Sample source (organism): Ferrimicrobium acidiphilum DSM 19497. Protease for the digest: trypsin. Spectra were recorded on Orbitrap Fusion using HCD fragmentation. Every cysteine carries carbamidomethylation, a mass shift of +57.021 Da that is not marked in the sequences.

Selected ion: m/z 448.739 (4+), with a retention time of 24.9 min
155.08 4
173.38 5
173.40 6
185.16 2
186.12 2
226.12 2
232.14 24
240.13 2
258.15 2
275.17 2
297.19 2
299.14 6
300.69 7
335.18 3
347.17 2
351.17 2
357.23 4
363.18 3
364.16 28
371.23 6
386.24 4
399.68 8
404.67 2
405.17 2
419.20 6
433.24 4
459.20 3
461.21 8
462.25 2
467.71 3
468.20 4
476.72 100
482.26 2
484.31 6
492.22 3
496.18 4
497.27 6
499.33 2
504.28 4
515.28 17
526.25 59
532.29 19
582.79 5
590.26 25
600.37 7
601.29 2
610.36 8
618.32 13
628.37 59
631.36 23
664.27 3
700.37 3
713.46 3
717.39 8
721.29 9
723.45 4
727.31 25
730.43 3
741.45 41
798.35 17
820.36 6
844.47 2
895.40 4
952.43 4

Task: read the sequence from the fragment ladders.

Precursor m/z 448.739, charge 4+, neutral mass 1790.927 Da.

y series from the C-terminal end, starting value H2O + H+ (19.018):
y2 232.14: +213.12 = perhaps G + R, or N + V (order unknown)
y3 347.17: +115.03 = D
y4 461.21: +114.04 = N
y5 590.26: +129.05 = E
y6 727.31: +137.05 = H
y7 798.35: +71.04 = A
y8 895.40: +97.05 = P
y9 952.43: +57.03 = G
From the last y ion up to MH+: 839.50 = a gap (residues unknown)

The b ladder begins at 1.007 (a proton) and is read from the N-terminus:
b ion 258.15: +257.14 = perhaps E + K, or R + T (order unknown)
b ion 386.24: +128.09 = K
b ion 515.28: +129.04 = E
b ion 628.37: +113.09 = L/I
b ion 741.45: +113.08 = L/I

Between the cleavages of b 741.45 and y 952.43, by the precursor mass: 99.06 = V

These steps get as far as <gap 257.14>KELLVGPAHEND<gap 213.12>, leaving the gaps open. L is written for L/I.

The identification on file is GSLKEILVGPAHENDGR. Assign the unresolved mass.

GSL weighs 257.138, for the gap of 257.14.
GR weighs 213.123, for the gap of 213.12.
Calculated mass 1790.928 Da; observed 1790.927 Da.

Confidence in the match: confident, 99%
Assignments: {"y9²⁺": 476.72, "b6": 628.37, "y10²⁺": 526.25, "b7": 741.45, "y6²⁺": 364.16, "y5": 590.26, "y6": 727.31, "y2": 232.14, "b5": 515.28, "y7": 798.35, "y4": 461.21, "y7²⁺": 399.68, "b6-H2O": 610.36, "a6": 600.37, "b7²⁺": 371.23, "y8³⁺": 299.14, "b5-H2O": 497.27, "int(LKEI)": 484.31, "y11²⁺": 582.79, "y9": 952.43, "b4": 386.24, "b7-H2O": 723.45, "y8": 895.40, "int(GP)": 155.08, "y9-NH3²⁺": 468.20, "int(HEND)": 496.18, "int(PAHEND)": 664.27, "int(GPAH)": 363.18, "y9-H2O²⁺": 467.71, "a7": 713.46, "b3": 258.15, "b3-H2O": 240.13, "int(GPA)": 226.12, "y3": 347.17, "y10³⁺": 351.17}